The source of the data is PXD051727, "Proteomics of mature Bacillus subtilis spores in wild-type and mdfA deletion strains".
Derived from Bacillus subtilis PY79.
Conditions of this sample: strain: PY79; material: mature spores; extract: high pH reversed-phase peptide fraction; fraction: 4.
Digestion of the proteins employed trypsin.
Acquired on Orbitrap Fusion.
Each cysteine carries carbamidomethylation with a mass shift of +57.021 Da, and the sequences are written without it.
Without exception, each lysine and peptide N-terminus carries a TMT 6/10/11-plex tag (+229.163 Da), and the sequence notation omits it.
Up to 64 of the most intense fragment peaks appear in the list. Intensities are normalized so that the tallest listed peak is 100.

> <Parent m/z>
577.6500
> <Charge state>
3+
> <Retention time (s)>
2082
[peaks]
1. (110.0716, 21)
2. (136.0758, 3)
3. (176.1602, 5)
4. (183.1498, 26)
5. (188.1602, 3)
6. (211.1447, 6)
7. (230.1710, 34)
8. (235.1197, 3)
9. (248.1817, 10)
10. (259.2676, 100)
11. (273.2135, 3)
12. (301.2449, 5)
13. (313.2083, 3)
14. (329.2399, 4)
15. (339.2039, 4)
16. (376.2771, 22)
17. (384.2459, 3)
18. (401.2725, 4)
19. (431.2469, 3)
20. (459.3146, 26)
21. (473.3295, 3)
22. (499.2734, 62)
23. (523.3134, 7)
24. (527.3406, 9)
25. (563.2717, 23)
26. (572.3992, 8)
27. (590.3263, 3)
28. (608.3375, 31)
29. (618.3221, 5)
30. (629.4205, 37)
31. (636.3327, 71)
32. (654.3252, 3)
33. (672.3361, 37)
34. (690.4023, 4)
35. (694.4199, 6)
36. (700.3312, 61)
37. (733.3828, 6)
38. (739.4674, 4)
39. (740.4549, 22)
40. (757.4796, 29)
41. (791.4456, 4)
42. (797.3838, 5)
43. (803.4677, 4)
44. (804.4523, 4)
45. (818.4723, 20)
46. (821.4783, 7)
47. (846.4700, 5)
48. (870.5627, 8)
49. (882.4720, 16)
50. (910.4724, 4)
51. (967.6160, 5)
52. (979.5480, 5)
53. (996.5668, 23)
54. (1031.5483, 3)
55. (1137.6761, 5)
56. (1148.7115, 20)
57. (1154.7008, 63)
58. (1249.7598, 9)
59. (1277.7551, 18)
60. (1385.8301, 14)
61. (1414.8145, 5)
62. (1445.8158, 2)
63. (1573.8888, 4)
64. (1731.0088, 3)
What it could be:
#1 M(+15.99)ADHPIQGLM(+15.99)K 99%
Bond coverage: 6 of 10
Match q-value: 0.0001
Protein: Uncharacterized spore protein YtfJ (ytfJ, O34806)
Protein positions: 1-11
Protein's organism: Bacillus subtilis
Order not shown by the fragments: M1-D3, Q7-L9
Fragment assignments: 376.2771 -> y1; 523.3134 -> y2; 821.4783 -> y5; 563.2717 -> b3; 700.3312 -> b4; 797.3838 -> b5; 910.4724 -> b6; 459.3146 -> y2-CH4SO; 572.3992 -> y3-CH4SO; 629.4205 -> y4-CH4SO; 757.4796 -> y5-CH4SO; 804.4523 -> y5-NH3; 870.5627 -> y6-CH4SO; 967.6160 -> y7-CH4SO; 384.2459 -> b2-CH4SO; 499.2734 -> b3-CH4SO; 636.3327 -> b4-CH4SO; 733.3828 -> b5-CH4SO; 846.4700 -> b6-CH4SO; 1031.5483 -> b8-CH4SO; 672.3361 -> a4; 882.4720 -> a6; 110.0716 -> H immonium; 230.1710 -> whole tag